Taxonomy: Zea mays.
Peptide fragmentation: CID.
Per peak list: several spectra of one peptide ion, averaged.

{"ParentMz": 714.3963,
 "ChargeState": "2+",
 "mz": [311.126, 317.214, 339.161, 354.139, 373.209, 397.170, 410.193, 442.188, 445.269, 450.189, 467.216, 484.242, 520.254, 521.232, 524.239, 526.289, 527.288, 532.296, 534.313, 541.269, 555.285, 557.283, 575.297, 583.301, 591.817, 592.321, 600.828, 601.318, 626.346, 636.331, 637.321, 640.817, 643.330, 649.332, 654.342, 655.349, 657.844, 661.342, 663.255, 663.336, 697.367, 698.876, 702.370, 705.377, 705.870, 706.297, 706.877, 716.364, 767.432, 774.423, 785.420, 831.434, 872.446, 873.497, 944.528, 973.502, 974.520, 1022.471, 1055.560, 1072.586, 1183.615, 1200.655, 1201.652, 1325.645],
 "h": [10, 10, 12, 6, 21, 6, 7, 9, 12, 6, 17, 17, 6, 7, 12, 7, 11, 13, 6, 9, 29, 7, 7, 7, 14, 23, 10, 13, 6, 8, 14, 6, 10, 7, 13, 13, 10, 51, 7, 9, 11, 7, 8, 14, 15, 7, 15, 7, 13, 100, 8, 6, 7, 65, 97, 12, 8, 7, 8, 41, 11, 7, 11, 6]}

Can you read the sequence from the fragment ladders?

With m/z 714.3963 and charge 2+, the precursor has a neutral mass of 1426.778 Da.

y series, read from the C-terminus, starting from water plus a proton (19.018):
y? 317.214: +298.196 = a gap, left open
y? 445.269: +128.055 = Q
y? 532.296: +87.027 = S
y? 661.342: +129.046 = E
y? 774.423: +113.081 = L/I
y? 873.497: +99.074 = V
y? 944.528: +71.031 = A
y? 1072.586: +128.058 = Q
y? 1200.655: +128.069 = Q
MH+ exceeds the last y ion by 227.13, corresponding to a gap, perhaps A + R, or L/I + N, or Q + V

b-ion ladder, read starting at the N-terminus, from a single proton (1.007):
b? 484.242: +483.235 = a gap, left open
b? 555.285: +71.043 = A
b? 654.342: +99.057 = V
b? 767.432: +113.090 = L/I

Putting the steps together: <227.13>QQAVLESQ<298.196>. This is not a full sequence. Any L could be I.

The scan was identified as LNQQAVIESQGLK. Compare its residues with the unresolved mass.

LN weighs 227.127, for the gap of 227.13.
GLK weighs 298.200, for the gap of 298.196.
Whole peptide: calculated 1426.778 Da, measured 1426.778.

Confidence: 99%
Annotation:
- y3, 317.21
- b3-NH3, 339.16
- y4, 445.27
- b4-NH3, 467.22
- b4, 484.24
- a5, 527.29
- y5, 532.30
- b5, 555.29
- y11-H2O^2+, 591.82
- y11-NH3^2+, 592.32
- y11^2+, 600.83
- a6, 626.35
- b6-H2O, 636.33
- b6-NH3, 637.32
- y6-H2O, 643.33
- y12-NH3^2+, 649.33
- b6, 654.34
- y12^2+, 657.84
- y6, 661.34
- precursor-H2O^2+, 705.38
- precursor-NH3^2+, 705.87
- b7, 767.43
- y7, 774.42
- y8, 873.50
- y9, 944.53
- y10-NH3, 1055.56
- y10, 1072.59
- y11-NH3, 1183.62
- y11, 1200.66